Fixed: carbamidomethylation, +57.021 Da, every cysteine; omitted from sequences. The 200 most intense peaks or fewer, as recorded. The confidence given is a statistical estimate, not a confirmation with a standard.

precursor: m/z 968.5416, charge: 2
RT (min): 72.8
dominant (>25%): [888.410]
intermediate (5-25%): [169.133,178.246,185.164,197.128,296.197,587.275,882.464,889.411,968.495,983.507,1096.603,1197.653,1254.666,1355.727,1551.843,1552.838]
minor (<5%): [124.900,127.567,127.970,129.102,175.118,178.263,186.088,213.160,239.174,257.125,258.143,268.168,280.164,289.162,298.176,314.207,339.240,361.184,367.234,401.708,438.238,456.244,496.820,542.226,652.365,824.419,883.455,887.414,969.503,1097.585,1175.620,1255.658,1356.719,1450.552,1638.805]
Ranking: {"VLTAPVTGTLTPVVPEGER": 0.99}
Modifications: none
Elemental formula: C86H146N22O28
Theoretical neutral mass: 1935.0677 Da
Matched intensity: 47%
Cleavages seen: 12 of 18
Stretches of unproven order: V1-L2, P5-V6, P12-V14, P15-E16, G17-E18
Fragment matches: 175.118 y1, 361.184 y3, 587.275 y5, 882.464 y8, 983.507 y9, 1096.603 y10, 1197.653 y11, 1254.666 y12, 1355.727 y13, 1551.843 y15, 213.160 b2, 314.207 b3, 296.197 b3-H2O, 367.234 b4-H2O, 185.164 a2, 169.133 internal PV-CO, 197.128 internal PV, 258.143 internal VTG, 268.168 internal APV, 280.164 internal PVT-H2O, 298.176 internal PVT, 456.244 internal PVTGT, 1552.838 y15 13C

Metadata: Source species: Moorella thermoacetica ATCC 39073. Digestion enzyme: trypsin. Note that the data were acquired on Orbitrap Fusion Lumos with HCD fragmentation.